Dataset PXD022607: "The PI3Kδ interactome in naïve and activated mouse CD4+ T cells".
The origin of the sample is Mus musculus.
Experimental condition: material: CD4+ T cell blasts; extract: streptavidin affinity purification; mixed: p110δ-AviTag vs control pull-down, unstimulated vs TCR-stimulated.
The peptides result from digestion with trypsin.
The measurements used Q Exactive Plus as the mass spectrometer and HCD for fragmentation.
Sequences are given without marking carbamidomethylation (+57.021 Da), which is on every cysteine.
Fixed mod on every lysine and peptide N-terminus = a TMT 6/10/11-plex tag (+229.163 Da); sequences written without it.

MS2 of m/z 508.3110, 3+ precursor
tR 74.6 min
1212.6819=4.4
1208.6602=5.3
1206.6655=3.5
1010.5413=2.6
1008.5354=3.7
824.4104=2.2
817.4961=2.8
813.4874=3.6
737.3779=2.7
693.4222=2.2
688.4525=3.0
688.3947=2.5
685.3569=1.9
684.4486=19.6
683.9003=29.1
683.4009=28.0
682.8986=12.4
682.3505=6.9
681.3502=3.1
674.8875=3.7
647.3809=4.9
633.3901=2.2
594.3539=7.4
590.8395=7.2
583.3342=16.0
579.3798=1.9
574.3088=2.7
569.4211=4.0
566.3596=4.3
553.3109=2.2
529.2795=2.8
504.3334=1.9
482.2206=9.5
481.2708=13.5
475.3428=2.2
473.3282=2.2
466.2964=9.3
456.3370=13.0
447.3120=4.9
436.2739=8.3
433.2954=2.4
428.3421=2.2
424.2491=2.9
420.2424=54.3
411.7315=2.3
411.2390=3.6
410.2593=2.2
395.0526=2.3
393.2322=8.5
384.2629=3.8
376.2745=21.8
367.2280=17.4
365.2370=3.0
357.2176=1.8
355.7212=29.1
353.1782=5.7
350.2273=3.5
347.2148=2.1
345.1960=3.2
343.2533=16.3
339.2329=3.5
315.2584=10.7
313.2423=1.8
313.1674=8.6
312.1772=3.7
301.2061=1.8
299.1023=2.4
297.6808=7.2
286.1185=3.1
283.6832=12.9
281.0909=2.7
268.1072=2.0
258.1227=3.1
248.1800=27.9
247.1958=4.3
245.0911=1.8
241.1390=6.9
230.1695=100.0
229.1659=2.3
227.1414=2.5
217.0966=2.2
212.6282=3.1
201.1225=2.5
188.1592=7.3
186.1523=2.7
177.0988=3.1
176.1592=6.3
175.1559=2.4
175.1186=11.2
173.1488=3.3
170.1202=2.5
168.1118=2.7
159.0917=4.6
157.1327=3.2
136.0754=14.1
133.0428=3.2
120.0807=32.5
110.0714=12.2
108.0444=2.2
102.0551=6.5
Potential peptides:
  LLIDEAIQK and a sodium ion in place of a proton (+21.982 Da), position not fixed by the fragments | 0.85
Protein: Serine--tRNA ligase, cytoplasmic (Sars1, P26638); Location: 108-116
Assigned peaks: whole tag at 230.1695 | a1 at 315.2584 | b1 at 343.2533 | y1 at 376.2745 | y5-18^2 at 411.2390 | y5-17^2 at 411.7315 | y5^2 at 420.2424 | a2 at 428.3421 | b2 at 456.3370 | y2 at 504.3334 | b3 at 569.4211 | y8^2 at 590.8395 | b4 at 684.4486 | y4 at 688.4525